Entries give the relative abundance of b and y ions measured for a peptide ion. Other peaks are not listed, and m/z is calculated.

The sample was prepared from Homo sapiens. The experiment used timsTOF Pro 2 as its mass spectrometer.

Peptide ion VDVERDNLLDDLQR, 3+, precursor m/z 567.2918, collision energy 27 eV
646.315/100.00 y5
743.386/72.71 y12(2+)
800.900/63.43 y13(2+)
759.400/60.89 y6
941.469/47.63 b8
828.385/29.81 b7
693.852/22.88 y11(2+)
531.289/21.77 y4
471.238/14.51 b8(2+)
414.696/12.94 b7(2+)
714.342/12.78 b6
629.331/11.83 y10(2+)
585.293/11.36 b10(2+)
599.315/10.57 b5
357.674/8.83 b6(2+)
443.214/7.73 b4
416.262/7.57 y3
1169.580/7.26 b10
1101.553/5.99 y9
303.178/3.78 y2
1284.607/3.47 b11
986.527/3.31 y8
1054.553/1.89 b9
380.203/1.58 y6(2+)

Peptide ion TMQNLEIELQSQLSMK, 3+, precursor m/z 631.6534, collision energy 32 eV
693.360/100.00 y6
821.419/52.44 y7
717.324/41.97 b6
934.503/36.72 y8
467.755/30.08 y8(2+)
588.281/29.03 b5
478.269/28.32 y4
278.153/27.98 y2
365.185/27.98 y3
830.408/25.51 b7
606.328/25.17 y5
959.450/22.03 b8
1176.629/20.63 y10
1305.672/18.53 y11
588.818/17.48 y10(2+)
1063.545/17.14 y9
361.154/16.09 b3
475.197/8.74 b4

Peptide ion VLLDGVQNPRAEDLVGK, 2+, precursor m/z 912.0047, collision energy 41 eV
303.203/100.00 y3
326.244/100.00 b3
984.547/96.78 y9
204.134/90.33 y2
416.287/83.89 y4
597.361/80.66 b6
1098.590/80.66 y10
839.462/40.33 b8
1292.696/37.08 b12
1382.739/37.08 y13

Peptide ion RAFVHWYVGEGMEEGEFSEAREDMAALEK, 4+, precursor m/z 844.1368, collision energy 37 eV
651.823/100.00 b11(2+)
480.746/75.34 b7(2+)
841.888/74.02 y15(2+)
846.385/74.02 b14(2+)
1129.483/72.71 y20(2+)
399.214/71.44 b6(2+)
530.280/70.12 b8(2+)
1059.552/67.53 b8
970.931/66.21 y17(2+)
389.239/59.72 y3
611.341/58.45 b5
1207.528/53.22 y22(2+)
906.409/44.17 y16(2+)
1157.994/44.17 y21(2+)

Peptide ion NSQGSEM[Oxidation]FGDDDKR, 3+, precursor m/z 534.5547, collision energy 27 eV
474.194/100.00 b5
330.141/97.46 b3
533.268/96.19 y4
700.791/87.35 y12(2+)
648.295/86.08 y5
636.762/81.01 y11(2+)
303.214/75.93 y2
705.316/65.82 y6
418.241/51.90 y3
852.385/30.37 y7

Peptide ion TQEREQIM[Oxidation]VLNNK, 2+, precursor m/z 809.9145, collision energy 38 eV
375.199/100.00 y3
261.156/88.04 y2
488.283/80.62 y4
1472.716/79.10 b12
885.442/77.59 b7
772.358/67.19 b6
1131.546/67.19 b9
1032.478/56.74 b8
734.387/53.71 y6
1244.630/28.37 b10
359.156/13.43 b3

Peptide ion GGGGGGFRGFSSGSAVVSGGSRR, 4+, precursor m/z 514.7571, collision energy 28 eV
444.754/100.00 y9(2+)
310.167/83.74 y6(2+)
516.781/82.96 y11(2+)
512.733/77.54 b12(2+)
359.701/71.34 y7(2+)
603.813/65.87 y13(2+)
418.252/63.57 y3
488.270/63.57 y10(2+)
718.395/53.47 y7
619.327/52.73 y6
937.427/47.29 b11
646.306/38.77 b8
560.297/37.99 y12(2+)
850.395/37.99 b10
914.464/21.70 y19(2+)
532.295/20.94 y5

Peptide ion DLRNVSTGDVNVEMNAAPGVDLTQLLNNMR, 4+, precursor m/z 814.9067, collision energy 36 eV
1150.080/100.00 y21(2+)
635.823/88.13 b12(2+)
647.329/81.10 y5
822.886/79.74 b15(2+)
534.245/74.80 y4
735.890/67.82 y13(2+)
760.413/67.14 y6
786.410/64.36 b7
970.960/63.62 b19(2+)
1057.527/62.26 b10
586.289/51.03 b11(2+)
989.520/48.95 y8
806.927/46.85 y15(2+)
858.404/46.85 b16(2+)
420.202/43.36 y3
529.267/43.36 b10(2+)
893.923/41.26 b17(2+)
700.344/35.67 b13(2+)
888.472/34.96 y7
1171.570/34.28 b11
1399.681/33.57 b13
1134.550/32.86 b22(2+)
479.733/32.18 b9(2+)
1470.773/31.47 y13
843.432/23.78 b8
771.409/22.38 y14(2+)
598.331/18.18 b5
685.363/18.18 b6
499.262/17.48 b4
1217.631/16.09 y10
385.219/7.69 b3
958.459/7.69 b9

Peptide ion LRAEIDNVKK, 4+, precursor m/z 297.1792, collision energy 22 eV
275.208/100.00 y2
270.192/84.08 b2
302.177/63.62 y5(2+)
374.276/61.38 y3
488.319/59.86 y4
603.346/58.35 y5
698.383/53.81 b6
470.272/50.78 b4
583.356/50.00 b5
812.426/34.84 b7

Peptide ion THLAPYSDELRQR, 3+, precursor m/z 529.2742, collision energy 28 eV
674.354/100.00 y11(2+)
617.812/85.89 y10(2+)
582.294/72.27 y9(2+)
533.767/42.38 y8(2+)
239.114/41.85 b2
642.323/35.33 b11(2+)
452.236/33.69 y7(2+)
1163.580/30.98 y9
572.363/28.27 y4
507.730/27.71 b9(2+)
423.235/23.36 b4
351.206/16.85 y5(2+)
701.405/16.31 y5
352.198/15.76 b3
903.464/13.05 y7

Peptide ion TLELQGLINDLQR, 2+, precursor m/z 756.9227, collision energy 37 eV
928.521/100.00 y8
1056.580/64.16 y9
344.182/53.71 b3
758.416/53.71 y6
416.262/44.78 y3
642.346/40.31 b6
457.266/39.79 b4
645.331/38.79 y5
871.500/32.35 y7
531.289/26.86 y4
982.557/21.89 b9
215.139/19.90 b2
1298.706/12.94 y11
755.430/11.94 b7
1169.664/6.96 y10
585.324/5.47 b5

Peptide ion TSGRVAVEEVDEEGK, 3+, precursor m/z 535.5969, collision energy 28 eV
577.246/100.00 y5
934.400/34.03 y8
708.852/33.72 y13(2+)
676.315/32.84 y6
752.368/30.47 y14(2+)
338.661/29.88 y6(2+)
336.195/28.10 b7(2+)
572.315/26.34 b6
400.717/26.03 b8(2+)
800.426/23.07 b8
929.469/22.78 b9
805.357/21.30 y7
402.210/19.82 b4
462.219/19.53 y4
514.772/19.23 b10(2+)
671.383/17.46 b7
680.341/16.56 y12(2+)
1033.468/16.56 y9
465.238/14.20 b9(2+)
501.278/10.36 b5
333.177/8.87 y3
1028.537/6.21 b10

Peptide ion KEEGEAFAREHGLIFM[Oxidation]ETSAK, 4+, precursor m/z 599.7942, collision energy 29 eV
829.376/100.00 y7
535.272/77.20 y5
682.308/49.46 y6
642.802/48.90 b11(2+)
995.970/44.56 b17(2+)
305.182/44.02 y3
671.313/44.02 b12(2+)
471.734/40.21 y8(2+)
1005.491/39.67 y18(2+)
1147.538/36.96 b10
727.855/32.62 b13(2+)
857.931/32.62 b15(2+)
644.289/32.06 b6
784.397/30.98 b14(2+)
931.449/30.44 b16(2+)
803.406/27.71 y14(2+)
942.460/25.00 y8
406.230/22.28 y4
1055.544/22.28 y9
415.192/19.02 y7(2+)
573.251/14.67 b5
574.273/14.14 b10(2+)
1018.495/13.05 b9